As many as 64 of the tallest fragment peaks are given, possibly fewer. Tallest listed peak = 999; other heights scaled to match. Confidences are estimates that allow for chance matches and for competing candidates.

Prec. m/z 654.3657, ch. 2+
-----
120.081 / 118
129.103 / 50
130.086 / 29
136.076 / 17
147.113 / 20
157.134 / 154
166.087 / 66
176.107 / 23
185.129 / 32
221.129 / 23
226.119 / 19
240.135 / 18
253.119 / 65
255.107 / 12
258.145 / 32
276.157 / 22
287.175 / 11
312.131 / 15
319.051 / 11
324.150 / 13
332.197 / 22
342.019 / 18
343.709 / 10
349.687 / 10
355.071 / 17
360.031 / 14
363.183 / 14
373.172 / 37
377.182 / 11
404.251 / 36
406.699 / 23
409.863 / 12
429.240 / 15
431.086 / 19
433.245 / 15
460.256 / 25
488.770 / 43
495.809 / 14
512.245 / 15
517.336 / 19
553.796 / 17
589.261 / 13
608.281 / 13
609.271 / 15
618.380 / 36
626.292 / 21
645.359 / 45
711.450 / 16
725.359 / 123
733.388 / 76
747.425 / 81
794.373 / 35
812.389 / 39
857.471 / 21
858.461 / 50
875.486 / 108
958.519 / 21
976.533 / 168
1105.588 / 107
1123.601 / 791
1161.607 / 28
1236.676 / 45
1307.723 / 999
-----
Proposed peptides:
1. AIFTQETIKEK (99%)
Cleavages seen: 10 of 10 | Source protein: TATA element modulatory factor (TMF1, P82094) | Protein's organism: Homo sapiens | Measured neutral mass: 1306.717 Da | Residues whose order the peaks leave open: none
Annotation:
-----
120.081 / 118 (immonium F)
129.103 / 50 (y1-H2O)
130.086 / 29 (y1-NH3)
136.076 / 17 (n/a)
147.113 / 20 (y1)
157.134 / 154 (a2)
166.087 / 66 (n/a)
176.107 / 23 (n/a)
185.129 / 32 (b2)
221.129 / 23 (n/a)
226.119 / 19 (n/a)
240.135 / 18 (n/a)
253.119 / 65 (n/a)
255.107 / 12 (n/a)
258.145 / 32 (y2-H2O)
276.157 / 22 (y2)
287.175 / 11 (n/a)
312.131 / 15 (n/a)
319.051 / 11 (n/a)
324.150 / 13 (n/a)
332.197 / 22 (b3)
342.019 / 18 (n/a)
343.709 / 10 (n/a)
349.687 / 10 (n/a)
355.071 / 17 (n/a)
360.031 / 14 (n/a)
363.183 / 14 (n/a)
373.172 / 37 (n/a)
377.182 / 11 (int. FTQ)
404.251 / 36 (y3)
406.699 / 23 (n/a)
409.863 / 12 (n/a)
429.240 / 15 (y7-H2O^2)
431.086 / 19 (n/a)
433.245 / 15 (b4)
460.256 / 25 (n/a)
488.770 / 43 (y8^2)
495.809 / 14 (n/a)
512.245 / 15 (n/a)
517.336 / 19 (y4)
553.796 / 17 (y9-NH3^2)
589.261 / 13 (n/a)
608.281 / 13 (n/a)
609.271 / 15 (n/a)
618.380 / 36 (y5)
626.292 / 21 (n/a)
645.359 / 45 (precursor-H2O^2)
711.450 / 16 (n/a)
725.359 / 123 (n/a)
733.388 / 76 (n/a)
747.425 / 81 (y6)
794.373 / 35 (n/a)
812.389 / 39 (n/a)
857.471 / 21 (y7-H2O)
858.461 / 50 (y7-NH3)
875.486 / 108 (y7)
958.519 / 21 (y8-H2O)
976.533 / 168 (y8)
1105.588 / 107 (y9-H2O)
1123.601 / 791 (y9)
1161.607 / 28 (b10)
1236.676 / 45 (y10)
1307.723 / 999 (precursor)
-----

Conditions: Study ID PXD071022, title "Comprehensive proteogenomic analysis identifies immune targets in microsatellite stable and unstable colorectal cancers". The biological source of the sample is Homo sapiens. Recorded for this sample: material: primary tumor tissue (colon); clinical group: colorectal adenocarcinoma; extract: HLA class I peptides (W6/32 immunoprecipitation). Which protease was used? None; the peptides were measured undigested. The experiment used Orbitrap Ascend as its mass spectrometer.